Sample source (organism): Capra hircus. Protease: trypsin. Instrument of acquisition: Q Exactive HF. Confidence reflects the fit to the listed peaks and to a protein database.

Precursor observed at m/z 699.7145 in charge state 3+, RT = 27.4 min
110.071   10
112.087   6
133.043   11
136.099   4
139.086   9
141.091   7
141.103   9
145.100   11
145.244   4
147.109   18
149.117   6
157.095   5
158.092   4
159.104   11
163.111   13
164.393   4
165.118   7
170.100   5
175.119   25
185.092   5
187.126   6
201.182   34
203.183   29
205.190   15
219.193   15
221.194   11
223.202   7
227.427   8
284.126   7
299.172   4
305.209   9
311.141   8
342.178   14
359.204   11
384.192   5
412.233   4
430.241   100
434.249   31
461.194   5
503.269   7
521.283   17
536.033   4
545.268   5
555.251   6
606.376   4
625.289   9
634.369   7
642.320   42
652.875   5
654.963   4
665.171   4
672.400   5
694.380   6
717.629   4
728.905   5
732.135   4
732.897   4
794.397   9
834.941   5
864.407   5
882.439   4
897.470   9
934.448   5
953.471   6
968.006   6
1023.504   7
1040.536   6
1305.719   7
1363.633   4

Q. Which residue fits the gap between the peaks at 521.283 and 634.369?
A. The peaks are 113.086 apart, matching leucine or isoleucine (L/I) with residue mass 113.084.

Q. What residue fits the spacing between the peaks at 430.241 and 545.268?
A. The two peaks differ by 115.027; this matches aspartate (D), residue mass 115.027.

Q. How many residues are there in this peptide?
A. 14 amino acid residues.

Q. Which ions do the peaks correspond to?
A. y(1)+ +R (175.119) | y(3)+ +PS (359.204) | y(4)+ +A (430.241) | y(5)+ +D (545.268) | y(6)+ +P (642.320) | b(1)+ +(itraq8)-E (434.249) | b(2)+ +S (521.283) | b(3)+ +L (634.369) | b(4)+ +C(cam) (794.397) | b(7)+ +SAA (1023.504) | y(1)-NH3+ (158.092) | y(3)-NH3+ (342.178) | y(4)-H2O+ (412.233) | y(6)-NH3+ (625.289) | b(2)-H2O+ (503.269) | b(6)-H2O+ (934.448) | a(3)+ (606.376) | int. PS-CO (157.095) | int. PS (185.092) | int. PDA (284.126) | imm. R-NH3 (112.087) | imm. C(cam) (133.043)

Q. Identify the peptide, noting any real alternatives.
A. {"(itraq8)-ESLC(cam)SAAK(itraq8)PDAPSR": "99%"}

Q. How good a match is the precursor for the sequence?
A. Expected m/z 699.7121; deviation +3.4 ppm.